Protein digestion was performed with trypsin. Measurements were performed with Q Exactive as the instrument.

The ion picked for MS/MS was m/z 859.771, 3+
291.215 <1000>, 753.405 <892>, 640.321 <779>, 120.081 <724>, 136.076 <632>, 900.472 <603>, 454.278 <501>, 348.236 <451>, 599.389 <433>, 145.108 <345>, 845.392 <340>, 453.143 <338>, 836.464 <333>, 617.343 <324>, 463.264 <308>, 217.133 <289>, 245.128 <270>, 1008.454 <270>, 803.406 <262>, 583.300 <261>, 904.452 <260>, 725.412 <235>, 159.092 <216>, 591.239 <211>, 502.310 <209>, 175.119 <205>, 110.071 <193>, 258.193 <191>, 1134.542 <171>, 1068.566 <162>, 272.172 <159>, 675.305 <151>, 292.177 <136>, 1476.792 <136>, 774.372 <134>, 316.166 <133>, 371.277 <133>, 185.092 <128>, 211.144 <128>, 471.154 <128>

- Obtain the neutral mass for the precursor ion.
  Subtract 1.00728 from the m/z and multiply the result by 3: 2576.291 Da.

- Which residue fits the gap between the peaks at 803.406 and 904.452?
  Taking the difference yields 101.046, in agreement with threonine (T), residue mass 101.048.

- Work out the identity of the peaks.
  y1 291.215; y2 454.278; y3 617.343; y5 803.406; y6 904.452; y8 1134.542; b1 292.177; b3 583.300; b4 640.321; b5 753.405; b6 900.472; b8-H2O 1068.566; a5 725.412; int(SP) 185.092; int(PF-CO) 217.133; int(PF) 245.128; Imm-F 120.081; Imm-Y 136.076; cleaved tag 145.108

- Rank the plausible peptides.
  [+144.1021]-FYQGIFVSPFLTETGEYYK[+144.1021] - 0.90

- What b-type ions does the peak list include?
  b1, b3, b4, b5 and b6.